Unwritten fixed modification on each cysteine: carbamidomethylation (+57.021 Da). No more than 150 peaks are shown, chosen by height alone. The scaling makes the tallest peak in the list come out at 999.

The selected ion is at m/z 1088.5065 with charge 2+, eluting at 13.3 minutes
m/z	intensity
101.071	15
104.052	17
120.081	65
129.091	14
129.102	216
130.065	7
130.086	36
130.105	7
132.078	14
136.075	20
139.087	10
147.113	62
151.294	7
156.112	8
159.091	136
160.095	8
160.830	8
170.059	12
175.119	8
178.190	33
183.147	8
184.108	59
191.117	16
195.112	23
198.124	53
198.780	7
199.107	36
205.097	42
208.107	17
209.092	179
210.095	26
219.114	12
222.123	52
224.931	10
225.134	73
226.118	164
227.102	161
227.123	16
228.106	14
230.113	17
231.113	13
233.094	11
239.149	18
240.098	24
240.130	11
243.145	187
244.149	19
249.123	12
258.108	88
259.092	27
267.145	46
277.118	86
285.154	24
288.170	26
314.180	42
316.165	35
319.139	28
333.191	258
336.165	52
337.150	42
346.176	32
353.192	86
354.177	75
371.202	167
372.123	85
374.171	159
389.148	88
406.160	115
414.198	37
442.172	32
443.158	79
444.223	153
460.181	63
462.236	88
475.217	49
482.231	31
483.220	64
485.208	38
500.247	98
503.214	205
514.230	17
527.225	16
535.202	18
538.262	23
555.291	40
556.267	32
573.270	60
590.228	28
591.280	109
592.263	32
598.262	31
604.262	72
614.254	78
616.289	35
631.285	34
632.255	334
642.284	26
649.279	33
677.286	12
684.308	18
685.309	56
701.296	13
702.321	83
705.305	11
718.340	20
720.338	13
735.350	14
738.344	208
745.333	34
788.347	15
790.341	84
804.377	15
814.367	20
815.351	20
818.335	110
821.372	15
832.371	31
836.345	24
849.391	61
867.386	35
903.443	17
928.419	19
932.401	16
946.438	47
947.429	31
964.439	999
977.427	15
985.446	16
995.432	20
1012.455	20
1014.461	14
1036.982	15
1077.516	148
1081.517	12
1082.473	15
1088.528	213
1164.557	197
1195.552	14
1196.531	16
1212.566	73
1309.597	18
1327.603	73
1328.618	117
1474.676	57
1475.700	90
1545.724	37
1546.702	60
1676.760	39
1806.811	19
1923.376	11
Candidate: NKQEMAFYSLPEFEEWK
Conf.: very strong
Next best: nothing close
Mods: none
Molecular formula: C101H142N22O30S
Monoisotopic mass: 2174.9983 Da
Error: +0.1 ppm
Bonds covered: 15 of 16
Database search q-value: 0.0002
Neutral mass: 2174.998 Da
Peak annotations: 147.113 (y(1)); 333.191 (y(2)); 462.236 (y(3)); 591.280 (y(4)); 738.344 (y(5)); 867.386 (y(6)); 964.439 (y(7)); 1077.516 (y(8)); 1164.557 (y(9)); 1327.603 (y(10)); 1474.676 (y(11)); 1545.724 (y(12)); 1676.760 (y(13)); 243.145 (b(2)); 371.202 (b(3)); 500.247 (b(4)); 631.285 (b(5)); 702.321 (b(6)); 849.391 (b(7)); 1012.455 (b(8)); 1212.566 (b(10)); 129.102 (y(1)-H2O); 130.086 (y(1)-NH3); 316.165 (y(2)-NH3); 444.223 (y(3)-H2O); 573.270 (y(4)-H2O); 720.338 (y(5)-H2O); 946.438 (y(7)-H2O); 1309.597 (y(10)-H2O); 225.134 (b(2)-H2O); 226.118 (b(2)-NH3); 353.192 (b(3)-H2O); 354.177 (b(3)-NH3); 482.231 (b(4)-H2O); 483.220 (b(4)-NH3); 614.254 (b(5)-NH3); 684.308 (b(6)-H2O); 832.371 (b(7)-NH3); 995.432 (b(8)-NH3); 1195.552 (b(10)-NH3); 191.117 (internal AF-CO); 199.107 (internal PE-CO); 209.092 (internal PE-H2O); 219.114 (internal AF); 227.102 (internal PE); 230.113 (internal QE-CO); 240.098 (internal QE-H2O); 249.123 (internal EF-CO); 258.108 (internal QE); 259.092 (internal EE); 277.118 (internal EF); 374.171 (internal PEF); 389.148 (internal QEM); 406.160 (internal EFE); 503.214 (internal PEFE); 535.202 (internal EFEE); 632.255 (internal PEFEE); 818.335 (internal PEFEEW); 101.071 (imm. Q); 104.052 (imm. M); 120.081 (imm. F); 136.075 (imm. Y); 159.091 (imm. W); 130.105 (y(1)-H2O iso1); 160.095 (imm. W iso1); 210.095 (internal PE-H2O iso1); 227.123 (b(2)-NH3 iso1); 228.106 (internal PE iso1); 244.149 (b(2) iso1)

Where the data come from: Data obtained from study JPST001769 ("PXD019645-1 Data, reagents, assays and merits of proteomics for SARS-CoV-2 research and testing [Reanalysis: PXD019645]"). Digested with trypsin. These spectra were measured on Orbitrap Fusion Lumos.